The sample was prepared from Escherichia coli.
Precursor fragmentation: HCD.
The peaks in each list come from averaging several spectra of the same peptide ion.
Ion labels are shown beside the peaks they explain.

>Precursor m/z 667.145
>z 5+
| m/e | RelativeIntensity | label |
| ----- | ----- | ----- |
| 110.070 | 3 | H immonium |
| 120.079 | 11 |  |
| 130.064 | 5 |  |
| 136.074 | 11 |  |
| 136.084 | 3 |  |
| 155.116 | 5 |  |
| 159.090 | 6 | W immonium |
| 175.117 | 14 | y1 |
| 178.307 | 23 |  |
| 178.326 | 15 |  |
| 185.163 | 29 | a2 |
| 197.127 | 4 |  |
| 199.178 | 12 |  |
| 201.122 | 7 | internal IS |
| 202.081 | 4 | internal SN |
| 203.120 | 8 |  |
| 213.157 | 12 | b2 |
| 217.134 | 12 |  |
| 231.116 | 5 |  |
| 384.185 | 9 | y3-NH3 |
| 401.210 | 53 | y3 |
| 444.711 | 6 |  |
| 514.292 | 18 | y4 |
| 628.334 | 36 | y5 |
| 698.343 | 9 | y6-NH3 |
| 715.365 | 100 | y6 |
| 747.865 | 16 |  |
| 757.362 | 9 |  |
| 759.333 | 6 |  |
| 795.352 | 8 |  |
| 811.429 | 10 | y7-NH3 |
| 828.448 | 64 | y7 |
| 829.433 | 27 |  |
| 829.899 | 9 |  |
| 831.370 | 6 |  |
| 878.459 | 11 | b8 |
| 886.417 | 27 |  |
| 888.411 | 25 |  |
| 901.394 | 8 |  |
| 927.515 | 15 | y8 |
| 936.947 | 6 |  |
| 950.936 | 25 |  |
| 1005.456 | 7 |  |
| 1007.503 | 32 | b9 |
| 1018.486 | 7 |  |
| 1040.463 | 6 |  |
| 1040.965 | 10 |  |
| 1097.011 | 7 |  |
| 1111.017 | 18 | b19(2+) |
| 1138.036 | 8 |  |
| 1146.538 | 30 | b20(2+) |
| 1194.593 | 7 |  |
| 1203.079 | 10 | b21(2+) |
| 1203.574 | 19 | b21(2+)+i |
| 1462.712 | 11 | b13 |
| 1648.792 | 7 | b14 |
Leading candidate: LVSVHINDEPWTAWKEEEGALVISNLPER - 0.99
Modifications: none
Molecular formula: C150H231N39O47
Theoretical neutral mass: 3330.6885 Da
Source protein: Aminopeptidase N (pepN, P04825)
Organism: Escherichia coli